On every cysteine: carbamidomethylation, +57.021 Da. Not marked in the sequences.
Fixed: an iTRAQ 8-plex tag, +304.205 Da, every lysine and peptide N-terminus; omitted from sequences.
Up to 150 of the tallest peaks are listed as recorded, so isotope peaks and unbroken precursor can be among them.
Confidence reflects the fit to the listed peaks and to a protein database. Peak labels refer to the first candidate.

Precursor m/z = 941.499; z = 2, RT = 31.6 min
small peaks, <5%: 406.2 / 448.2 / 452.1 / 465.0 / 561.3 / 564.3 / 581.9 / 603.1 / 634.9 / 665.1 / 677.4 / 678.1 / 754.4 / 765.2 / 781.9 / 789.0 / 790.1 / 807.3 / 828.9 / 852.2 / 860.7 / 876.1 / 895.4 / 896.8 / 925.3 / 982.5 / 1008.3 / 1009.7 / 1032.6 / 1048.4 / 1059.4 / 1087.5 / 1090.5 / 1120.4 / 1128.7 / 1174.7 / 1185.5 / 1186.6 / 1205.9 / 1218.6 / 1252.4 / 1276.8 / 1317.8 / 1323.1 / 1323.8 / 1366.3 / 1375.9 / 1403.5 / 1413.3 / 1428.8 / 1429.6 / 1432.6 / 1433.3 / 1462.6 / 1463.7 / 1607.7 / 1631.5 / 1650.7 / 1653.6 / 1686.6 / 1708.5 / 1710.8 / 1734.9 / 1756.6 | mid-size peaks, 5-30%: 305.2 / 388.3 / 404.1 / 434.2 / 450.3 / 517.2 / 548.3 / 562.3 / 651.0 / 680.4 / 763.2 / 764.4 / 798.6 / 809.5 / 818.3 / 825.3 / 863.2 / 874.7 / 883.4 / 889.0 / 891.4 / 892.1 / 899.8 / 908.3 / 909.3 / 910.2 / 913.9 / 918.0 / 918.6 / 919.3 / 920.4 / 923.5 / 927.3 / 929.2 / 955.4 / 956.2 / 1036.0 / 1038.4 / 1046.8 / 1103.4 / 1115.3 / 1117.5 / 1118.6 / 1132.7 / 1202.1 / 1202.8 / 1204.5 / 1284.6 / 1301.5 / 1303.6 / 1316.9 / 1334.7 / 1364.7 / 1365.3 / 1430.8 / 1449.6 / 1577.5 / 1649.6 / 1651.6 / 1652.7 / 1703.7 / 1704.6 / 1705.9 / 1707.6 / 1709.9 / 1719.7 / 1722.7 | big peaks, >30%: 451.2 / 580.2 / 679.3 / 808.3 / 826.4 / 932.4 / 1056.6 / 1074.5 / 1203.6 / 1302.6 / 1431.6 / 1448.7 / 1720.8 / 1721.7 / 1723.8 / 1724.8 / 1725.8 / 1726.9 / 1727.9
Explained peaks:
451.2 y1
580.2 y2
955.4 y5
1056.6 y6
1203.6 y7
1334.7 y8
1448.7 y9
434.2 b1
548.3 b2
679.3 b3
826.4 b4
927.3 b5
1074.5 b6
1302.6 b8
1431.6 b9
562.3 y2-H2O
1430.8 y9-H2O
1284.6 b8-H2O
406.2 a1
808.3 b4-H2O or y4
932.4 precursor-H2O^2
452.1 y1 iso1
680.4 b3 iso1
1204.5 y7 iso1
1303.6 b8 iso1
1432.6 b9 iso1
1449.6 y9 iso1
Ranked matches: {"ENMFTFEVEK": "99%"}
Modifications: only the fixed ones | Calculated mass: 1880.9804 Da | Share of listed intensity explained: 43% | Cleavages seen: 8 of 9 | Protein match: Threonine--tRNA ligase, cytoplasmic (THS1, P04801) | Species: Saccharomyces cerevisiae | Neutral mass: 1880.983 Da | Order not shown by the fragments: E7-V8

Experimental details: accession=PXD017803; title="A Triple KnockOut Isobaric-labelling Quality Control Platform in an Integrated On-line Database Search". The sample under study is from Saccharomyces cerevisiae. Proteolysis: trypsin. Which fragmentation method? CID. Expect fragment mass errors of up to 0.5 m/z.